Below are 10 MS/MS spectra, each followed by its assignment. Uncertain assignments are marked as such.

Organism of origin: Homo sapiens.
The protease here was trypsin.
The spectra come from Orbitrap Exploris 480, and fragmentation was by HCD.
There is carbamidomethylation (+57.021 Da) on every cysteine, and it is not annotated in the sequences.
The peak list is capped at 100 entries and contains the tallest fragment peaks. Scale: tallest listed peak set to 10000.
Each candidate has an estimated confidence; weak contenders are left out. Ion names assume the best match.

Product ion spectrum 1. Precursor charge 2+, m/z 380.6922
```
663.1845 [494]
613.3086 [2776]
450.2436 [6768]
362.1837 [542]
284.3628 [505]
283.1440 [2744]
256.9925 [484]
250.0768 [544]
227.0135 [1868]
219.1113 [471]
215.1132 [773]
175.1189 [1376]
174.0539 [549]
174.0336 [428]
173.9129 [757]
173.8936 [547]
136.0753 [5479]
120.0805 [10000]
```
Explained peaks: nothing assigned
Proposed sequence: no confident match

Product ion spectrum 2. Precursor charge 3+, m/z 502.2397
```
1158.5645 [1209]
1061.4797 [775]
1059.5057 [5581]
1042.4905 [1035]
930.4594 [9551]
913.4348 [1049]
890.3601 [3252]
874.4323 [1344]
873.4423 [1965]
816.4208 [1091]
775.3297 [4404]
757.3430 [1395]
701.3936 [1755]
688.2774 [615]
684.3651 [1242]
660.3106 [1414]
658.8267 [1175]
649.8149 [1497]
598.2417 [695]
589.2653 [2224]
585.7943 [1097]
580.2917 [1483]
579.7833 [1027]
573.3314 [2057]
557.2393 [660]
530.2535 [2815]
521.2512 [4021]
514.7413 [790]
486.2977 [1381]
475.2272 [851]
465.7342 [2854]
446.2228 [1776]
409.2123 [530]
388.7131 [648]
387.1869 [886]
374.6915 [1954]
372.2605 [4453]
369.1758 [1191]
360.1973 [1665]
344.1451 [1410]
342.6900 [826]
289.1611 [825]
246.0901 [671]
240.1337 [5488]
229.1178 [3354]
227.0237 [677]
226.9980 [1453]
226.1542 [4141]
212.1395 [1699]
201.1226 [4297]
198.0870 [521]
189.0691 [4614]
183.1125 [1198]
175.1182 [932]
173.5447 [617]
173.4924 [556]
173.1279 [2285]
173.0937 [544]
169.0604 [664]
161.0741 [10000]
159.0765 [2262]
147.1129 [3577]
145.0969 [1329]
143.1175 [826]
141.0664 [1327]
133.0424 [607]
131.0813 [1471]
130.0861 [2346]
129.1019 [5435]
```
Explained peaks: nothing assigned
Proposed sequence: not identified

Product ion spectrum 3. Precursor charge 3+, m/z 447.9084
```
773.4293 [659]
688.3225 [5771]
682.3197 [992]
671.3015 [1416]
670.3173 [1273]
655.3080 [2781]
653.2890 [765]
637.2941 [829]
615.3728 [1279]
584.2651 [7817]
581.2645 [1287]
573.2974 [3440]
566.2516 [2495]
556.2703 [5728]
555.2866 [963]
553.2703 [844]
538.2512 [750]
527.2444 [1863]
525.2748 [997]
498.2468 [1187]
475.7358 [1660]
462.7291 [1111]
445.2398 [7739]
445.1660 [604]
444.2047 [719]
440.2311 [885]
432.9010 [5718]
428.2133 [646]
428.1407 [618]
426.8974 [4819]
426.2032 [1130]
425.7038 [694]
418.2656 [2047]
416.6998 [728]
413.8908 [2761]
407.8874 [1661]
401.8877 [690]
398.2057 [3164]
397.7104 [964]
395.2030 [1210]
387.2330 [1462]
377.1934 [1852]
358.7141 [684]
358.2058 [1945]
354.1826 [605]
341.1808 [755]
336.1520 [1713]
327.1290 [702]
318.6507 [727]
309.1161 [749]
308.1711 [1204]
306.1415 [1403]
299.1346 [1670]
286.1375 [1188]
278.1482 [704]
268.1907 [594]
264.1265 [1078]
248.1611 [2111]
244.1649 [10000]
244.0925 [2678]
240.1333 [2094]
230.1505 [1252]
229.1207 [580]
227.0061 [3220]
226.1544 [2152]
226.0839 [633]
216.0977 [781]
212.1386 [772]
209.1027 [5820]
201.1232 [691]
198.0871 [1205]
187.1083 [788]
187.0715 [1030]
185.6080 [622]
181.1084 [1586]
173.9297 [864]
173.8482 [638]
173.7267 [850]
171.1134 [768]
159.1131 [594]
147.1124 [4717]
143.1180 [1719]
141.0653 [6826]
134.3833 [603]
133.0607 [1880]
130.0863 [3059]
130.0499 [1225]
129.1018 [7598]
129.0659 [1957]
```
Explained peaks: y2+ (244.1649), y1-H2O+ (129.1018), y1+ (147.1124), y1-NH3+ (130.0863), b6+ (655.3080), b2+ (244.0925), y2-H2O+ (226.1544), b5+ (527.2444), b6-H2O+ (637.2941), a2+ (216.0977), b2-H2O+ (226.0839)
Proposed sequence: ENSPVQSIRSPK (prob. 50%)

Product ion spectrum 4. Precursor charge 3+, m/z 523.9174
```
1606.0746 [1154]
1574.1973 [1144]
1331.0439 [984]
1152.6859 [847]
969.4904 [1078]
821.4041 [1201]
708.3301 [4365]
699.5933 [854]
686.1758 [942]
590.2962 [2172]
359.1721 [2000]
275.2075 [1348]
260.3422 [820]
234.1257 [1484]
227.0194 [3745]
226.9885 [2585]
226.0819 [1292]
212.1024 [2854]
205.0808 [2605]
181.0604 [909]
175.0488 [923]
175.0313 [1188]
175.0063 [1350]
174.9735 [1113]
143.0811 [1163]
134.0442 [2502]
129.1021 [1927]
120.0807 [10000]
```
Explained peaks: nothing assigned
Proposed sequence: none found

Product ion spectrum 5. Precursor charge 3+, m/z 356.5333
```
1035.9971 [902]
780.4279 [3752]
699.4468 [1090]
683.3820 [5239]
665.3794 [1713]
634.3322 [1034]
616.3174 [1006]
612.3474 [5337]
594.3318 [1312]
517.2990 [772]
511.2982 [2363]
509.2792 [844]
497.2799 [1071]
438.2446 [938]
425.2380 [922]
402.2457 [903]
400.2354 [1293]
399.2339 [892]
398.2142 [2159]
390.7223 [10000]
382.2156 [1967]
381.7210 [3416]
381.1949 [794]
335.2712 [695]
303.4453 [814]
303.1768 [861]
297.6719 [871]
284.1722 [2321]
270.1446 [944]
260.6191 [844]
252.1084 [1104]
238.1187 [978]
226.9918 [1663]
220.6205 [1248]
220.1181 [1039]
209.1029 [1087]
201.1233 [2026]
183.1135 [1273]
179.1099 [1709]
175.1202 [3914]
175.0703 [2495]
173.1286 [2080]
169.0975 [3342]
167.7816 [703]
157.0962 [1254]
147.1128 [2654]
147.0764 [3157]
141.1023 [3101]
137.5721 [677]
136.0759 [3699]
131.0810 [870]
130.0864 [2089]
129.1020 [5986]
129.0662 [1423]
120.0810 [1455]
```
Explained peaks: nothing assigned
Proposed sequence: unassigned

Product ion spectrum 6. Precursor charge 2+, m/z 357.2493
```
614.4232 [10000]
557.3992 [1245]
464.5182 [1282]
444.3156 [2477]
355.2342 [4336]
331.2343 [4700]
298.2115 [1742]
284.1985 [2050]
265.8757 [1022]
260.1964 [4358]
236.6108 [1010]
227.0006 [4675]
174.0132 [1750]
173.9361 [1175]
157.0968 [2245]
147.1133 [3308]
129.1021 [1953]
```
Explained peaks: y6+ (614.4232), y3+ (331.2343), y2+ (260.1964), int GLIA (355.2342), y1+ (147.1133), y4+ (444.3156), b2+ (157.0968), int GLI (284.1985), a2+ (129.1021), int LIA (298.2115), y5+ (557.3992)
Proposed sequence: VGLIALK (prob. 98%)

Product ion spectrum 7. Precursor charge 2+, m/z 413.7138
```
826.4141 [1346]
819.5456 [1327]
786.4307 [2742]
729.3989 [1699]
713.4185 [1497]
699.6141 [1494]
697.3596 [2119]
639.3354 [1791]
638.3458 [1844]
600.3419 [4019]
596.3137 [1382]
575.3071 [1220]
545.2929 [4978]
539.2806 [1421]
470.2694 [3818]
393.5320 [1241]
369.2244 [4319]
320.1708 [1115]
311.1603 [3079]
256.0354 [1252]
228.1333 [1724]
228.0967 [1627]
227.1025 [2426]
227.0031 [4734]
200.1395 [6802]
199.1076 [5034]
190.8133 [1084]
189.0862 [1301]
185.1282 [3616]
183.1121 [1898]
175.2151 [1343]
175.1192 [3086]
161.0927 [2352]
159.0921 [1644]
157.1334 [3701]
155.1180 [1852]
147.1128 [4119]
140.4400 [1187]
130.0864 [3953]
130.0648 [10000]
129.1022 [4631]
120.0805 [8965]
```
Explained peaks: nothing assigned
Proposed sequence: no confident match

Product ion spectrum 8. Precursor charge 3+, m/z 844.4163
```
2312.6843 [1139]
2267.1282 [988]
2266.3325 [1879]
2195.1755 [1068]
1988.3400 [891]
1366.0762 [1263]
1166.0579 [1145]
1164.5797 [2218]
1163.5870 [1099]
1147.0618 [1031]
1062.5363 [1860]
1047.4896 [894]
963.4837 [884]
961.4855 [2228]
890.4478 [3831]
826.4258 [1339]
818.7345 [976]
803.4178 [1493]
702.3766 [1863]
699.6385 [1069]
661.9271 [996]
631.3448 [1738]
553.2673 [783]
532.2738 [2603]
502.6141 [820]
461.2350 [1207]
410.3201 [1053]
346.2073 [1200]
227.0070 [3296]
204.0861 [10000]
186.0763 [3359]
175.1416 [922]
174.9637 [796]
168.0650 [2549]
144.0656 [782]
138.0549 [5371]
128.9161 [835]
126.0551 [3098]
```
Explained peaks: nothing assigned
Proposed sequence: no peptide assigned

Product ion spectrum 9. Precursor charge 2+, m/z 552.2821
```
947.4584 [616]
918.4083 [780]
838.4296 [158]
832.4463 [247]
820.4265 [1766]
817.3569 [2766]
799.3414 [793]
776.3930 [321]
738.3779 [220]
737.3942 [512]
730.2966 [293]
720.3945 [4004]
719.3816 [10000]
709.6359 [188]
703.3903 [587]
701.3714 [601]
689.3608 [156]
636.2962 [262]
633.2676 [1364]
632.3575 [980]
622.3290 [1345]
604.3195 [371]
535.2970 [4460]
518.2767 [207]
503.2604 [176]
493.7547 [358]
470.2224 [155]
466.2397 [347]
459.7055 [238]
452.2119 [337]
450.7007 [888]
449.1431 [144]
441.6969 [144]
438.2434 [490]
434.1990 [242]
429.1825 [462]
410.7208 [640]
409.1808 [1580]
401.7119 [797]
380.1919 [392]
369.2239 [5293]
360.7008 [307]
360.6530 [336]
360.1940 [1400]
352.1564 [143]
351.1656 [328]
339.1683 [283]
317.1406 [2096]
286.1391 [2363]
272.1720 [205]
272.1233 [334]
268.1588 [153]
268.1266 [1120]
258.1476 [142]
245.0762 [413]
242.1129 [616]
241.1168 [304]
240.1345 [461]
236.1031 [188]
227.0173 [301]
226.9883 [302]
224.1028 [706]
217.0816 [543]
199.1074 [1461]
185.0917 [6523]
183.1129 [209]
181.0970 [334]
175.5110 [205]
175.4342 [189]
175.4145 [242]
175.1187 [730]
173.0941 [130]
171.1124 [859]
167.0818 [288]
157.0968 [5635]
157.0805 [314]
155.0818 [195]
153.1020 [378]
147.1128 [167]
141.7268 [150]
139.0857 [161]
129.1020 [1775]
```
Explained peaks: b2+ (157.0968), a2+ (129.1020), y6+ (632.3575), y9+ (947.4584), y7+ (703.3903), b3+ (272.1233), y8+ (832.4463), y5-NH3+ (518.2767), y1+ (147.1128), b2-H2O+ (139.0857), y5++ (268.1588)
Proposed sequence: GVDEAPSSTLK (prob. 65%)

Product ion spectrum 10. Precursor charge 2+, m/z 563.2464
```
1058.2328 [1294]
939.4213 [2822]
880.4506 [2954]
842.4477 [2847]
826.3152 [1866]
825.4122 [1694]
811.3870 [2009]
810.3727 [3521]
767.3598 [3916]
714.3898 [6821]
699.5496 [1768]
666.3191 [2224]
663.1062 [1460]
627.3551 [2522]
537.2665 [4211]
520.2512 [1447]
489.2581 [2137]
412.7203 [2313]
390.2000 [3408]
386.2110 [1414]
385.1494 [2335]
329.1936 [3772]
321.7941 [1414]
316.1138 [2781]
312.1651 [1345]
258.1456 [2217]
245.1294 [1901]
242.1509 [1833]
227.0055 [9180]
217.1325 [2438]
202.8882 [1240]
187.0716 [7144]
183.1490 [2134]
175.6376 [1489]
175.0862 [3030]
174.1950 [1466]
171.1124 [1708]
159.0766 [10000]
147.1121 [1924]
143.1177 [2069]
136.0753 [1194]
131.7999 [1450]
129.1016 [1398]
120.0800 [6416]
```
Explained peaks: nothing assigned
Proposed sequence: unassigned